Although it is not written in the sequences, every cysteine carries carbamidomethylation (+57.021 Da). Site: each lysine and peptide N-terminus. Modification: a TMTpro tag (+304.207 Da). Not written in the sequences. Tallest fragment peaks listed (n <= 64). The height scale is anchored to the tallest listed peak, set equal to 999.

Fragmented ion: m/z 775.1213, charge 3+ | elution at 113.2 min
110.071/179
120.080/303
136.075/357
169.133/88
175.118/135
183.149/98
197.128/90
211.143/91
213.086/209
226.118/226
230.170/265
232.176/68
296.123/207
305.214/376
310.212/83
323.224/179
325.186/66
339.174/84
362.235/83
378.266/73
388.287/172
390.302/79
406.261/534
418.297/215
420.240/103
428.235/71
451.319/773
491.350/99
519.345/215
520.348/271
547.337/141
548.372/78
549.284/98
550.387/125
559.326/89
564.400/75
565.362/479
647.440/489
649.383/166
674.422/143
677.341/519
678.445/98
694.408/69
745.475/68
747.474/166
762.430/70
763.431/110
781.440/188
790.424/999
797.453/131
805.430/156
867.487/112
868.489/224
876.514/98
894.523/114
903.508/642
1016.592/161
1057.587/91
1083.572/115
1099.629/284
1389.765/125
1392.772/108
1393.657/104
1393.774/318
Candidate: DEQLLITVAFNQPVK (confidence 99%)
Formula: C94[13C]14H177N21[15N]4O30 | Error: -1.0 ppm | Matched intensity: 39% | Organism: Mus musculus | Specificity: one end was not made by the enzyme
Assigned peaks: [(120.08, "imm F"), (305.21, "cleaved tag"), (325.19, "int(QPV)"), (420.24, "b1"), (451.32, "y1"), (549.28, "b2"), (550.39, "y2"), (647.44, "y3"), (677.34, "b3"), (762.43, "a4"), (790.42, "b4"), (903.51, "b5"), (1016.59, "b6"), (1099.63, "b7-H2O")]

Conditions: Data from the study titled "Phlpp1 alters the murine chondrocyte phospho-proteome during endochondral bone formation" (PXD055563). The sample was prepared from Mus musculus. Experimental condition: material: chondrocytes; extract: total protein (unenriched); fraction: 10. Proteins were subjected to digestion with trypsin. Instrument | Orbitrap Fusion Lumos.